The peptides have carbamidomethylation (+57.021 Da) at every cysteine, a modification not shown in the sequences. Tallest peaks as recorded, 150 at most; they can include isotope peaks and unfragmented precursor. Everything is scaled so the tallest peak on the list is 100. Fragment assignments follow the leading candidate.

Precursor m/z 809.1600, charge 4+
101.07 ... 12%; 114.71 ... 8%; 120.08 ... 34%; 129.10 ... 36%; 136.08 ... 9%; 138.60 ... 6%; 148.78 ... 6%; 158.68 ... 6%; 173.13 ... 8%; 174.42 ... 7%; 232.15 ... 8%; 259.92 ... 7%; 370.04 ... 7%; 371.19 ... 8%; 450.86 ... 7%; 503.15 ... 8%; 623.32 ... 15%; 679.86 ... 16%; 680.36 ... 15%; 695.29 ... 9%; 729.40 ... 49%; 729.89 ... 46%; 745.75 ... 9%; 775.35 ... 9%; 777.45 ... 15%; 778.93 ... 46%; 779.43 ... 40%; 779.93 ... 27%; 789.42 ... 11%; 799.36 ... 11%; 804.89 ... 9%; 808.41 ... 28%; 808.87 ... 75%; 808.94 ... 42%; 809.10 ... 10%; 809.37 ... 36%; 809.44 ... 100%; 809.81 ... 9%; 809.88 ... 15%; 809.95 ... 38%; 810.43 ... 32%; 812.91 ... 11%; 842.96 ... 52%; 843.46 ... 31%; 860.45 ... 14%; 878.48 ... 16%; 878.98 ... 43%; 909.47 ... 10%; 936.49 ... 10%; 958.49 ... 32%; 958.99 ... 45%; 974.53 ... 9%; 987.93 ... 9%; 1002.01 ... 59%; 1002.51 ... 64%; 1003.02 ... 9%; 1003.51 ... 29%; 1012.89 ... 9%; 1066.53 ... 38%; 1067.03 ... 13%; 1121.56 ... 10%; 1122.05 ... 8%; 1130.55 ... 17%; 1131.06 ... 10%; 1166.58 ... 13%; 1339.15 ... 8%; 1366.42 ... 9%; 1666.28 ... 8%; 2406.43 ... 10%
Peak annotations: 623.32 = y11++, 679.86 = y12++, 729.40 = y13++, 778.93 = y14++, 842.96 = y15++, 878.48 = y16++, 958.49 = y17++, 1002.01 = y18++, 1066.53 = y19++, 789.42 = b7, 860.45 = b8, 775.35 = b14++, 1121.56 = b21-NH3++, 129.10 = a2, 101.07 = Imm-Q, 120.08 = Imm-F, 680.36 = y12++ 13C, 729.89 = y13++ 13C, 779.43 = y14++ 13C, 779.93 = y14++ 13C2, 843.46 = y15++ 13C, 958.99 = y17++ 13C, 1002.51 = y18++ 13C, 1003.02 = y18++ 13C2, 1067.03 = y19++ 13C, 1122.05 = b21-NH3++ 13C
Assignment: VGKDELFALEQ(deam)SCAQVVLQAANERNVSTR (fair); else VGKDELFALEQSCAQVVLQAANERNVSTR via the M+1 peak (speculative)
Species: Homo sapiens | Neutral mass: 3232.611 Da

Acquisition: The biological source of the sample is Homo sapiens. The sample: strain: K562; material: cytoplasmic fraction; extract: total protein; method: nanoLC-MS/MS Q Exactive Plus, data-dependent; fraction: unfractionated. Enzyme: trypsin. Tandem mass spectra were obtained by HCD.